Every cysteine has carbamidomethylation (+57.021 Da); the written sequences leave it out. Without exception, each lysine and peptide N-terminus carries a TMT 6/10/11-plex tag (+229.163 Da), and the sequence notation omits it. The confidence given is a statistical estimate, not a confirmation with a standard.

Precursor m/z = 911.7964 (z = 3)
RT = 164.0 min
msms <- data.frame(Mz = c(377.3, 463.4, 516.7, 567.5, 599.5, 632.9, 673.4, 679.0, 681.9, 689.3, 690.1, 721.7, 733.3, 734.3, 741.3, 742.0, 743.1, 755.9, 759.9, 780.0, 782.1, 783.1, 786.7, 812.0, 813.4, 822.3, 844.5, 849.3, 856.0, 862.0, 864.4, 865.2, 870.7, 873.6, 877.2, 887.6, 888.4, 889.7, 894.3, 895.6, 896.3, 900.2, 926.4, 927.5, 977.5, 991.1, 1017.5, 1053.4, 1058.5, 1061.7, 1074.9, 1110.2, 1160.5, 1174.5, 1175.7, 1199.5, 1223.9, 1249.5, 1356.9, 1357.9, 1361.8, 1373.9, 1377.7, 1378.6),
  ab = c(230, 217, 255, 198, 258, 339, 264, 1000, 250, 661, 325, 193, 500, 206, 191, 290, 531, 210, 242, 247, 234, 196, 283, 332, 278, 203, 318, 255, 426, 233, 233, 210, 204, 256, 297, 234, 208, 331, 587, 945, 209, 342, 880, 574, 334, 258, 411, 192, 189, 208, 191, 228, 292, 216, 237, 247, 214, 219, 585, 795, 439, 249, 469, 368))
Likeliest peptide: EEAAAM[Oxidation]GIDMLPTTMPEAIEVLR (45%); or EEAAAMGIDM[Oxidation]LPTTMPEAIEVLR (10%)
Same sequence; the site is what is uncertain.
Observed mass: 2732.367 Da
Matched peaks for the leading candidate:
  926.4 y8
  1356.9 y12
  679.0 y12++
  1377.7 b11
  689.3 b11++
  1053.4 b18++
  1174.5 b20++
  1223.9 b21++
  895.6 b15-H2O++
  673.4 a5
  1017.5 b17++ or y18++
  927.5 y8 iso1
  1378.6 b11 iso1

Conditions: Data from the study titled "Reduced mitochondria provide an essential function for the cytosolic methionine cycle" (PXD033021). This one is from Paratrimastix pyriformis. The protease here was trypsin. Fragmentation by CID; spectra measured on Orbitrap Fusion. Low-resolution MS/MS; allow 0.5 m/z on fragment masses.